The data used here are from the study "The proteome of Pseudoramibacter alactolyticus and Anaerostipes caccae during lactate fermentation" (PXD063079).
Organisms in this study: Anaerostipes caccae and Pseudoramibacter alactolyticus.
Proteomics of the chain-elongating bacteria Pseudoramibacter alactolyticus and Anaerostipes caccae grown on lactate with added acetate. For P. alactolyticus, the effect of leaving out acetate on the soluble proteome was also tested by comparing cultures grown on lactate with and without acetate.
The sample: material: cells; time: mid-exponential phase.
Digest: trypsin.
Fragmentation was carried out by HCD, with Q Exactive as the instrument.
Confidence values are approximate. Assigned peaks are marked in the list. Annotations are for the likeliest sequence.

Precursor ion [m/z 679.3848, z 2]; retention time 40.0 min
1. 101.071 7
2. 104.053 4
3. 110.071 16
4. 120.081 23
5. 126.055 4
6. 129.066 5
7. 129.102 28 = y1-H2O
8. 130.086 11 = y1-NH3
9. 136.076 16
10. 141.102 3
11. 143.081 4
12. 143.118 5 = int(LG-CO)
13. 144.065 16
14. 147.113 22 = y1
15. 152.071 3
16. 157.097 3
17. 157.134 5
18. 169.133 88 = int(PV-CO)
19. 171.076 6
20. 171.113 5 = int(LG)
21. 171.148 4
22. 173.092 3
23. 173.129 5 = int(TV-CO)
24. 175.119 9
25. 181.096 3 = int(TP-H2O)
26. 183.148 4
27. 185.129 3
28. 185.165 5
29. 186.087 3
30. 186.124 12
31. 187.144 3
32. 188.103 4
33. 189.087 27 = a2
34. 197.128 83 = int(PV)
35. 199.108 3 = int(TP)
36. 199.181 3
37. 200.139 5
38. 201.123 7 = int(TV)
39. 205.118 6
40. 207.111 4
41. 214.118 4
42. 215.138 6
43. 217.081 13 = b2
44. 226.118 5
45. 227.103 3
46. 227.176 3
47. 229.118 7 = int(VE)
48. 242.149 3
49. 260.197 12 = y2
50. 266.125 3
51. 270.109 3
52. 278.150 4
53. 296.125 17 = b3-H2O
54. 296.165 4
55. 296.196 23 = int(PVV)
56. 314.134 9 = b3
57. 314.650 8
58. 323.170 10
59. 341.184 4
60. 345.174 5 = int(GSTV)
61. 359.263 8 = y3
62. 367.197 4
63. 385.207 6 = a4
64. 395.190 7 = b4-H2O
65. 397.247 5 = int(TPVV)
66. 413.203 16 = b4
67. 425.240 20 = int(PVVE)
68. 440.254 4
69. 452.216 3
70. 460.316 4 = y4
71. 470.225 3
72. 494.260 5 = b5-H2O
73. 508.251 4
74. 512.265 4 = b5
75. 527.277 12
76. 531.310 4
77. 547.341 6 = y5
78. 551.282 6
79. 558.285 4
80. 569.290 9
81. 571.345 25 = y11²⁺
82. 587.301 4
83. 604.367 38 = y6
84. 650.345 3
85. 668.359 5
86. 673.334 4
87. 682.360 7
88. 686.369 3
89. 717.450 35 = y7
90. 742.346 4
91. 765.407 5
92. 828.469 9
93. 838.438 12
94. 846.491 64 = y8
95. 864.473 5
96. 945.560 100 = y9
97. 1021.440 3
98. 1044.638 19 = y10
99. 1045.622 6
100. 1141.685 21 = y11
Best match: N[Deamidated]TPVVELGSTVIK
Confidence: 99%
PTMs: deamidation on N1; Chemical formula: C60H104N14O21; Calculated mass: 1356.7500 Da; Precursor mass error: +3.7 ppm; Intensity explained: 67%; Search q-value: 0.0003; Species: Pseudoramibacter alactolyticus; Measured neutral mass: 1356.755 Da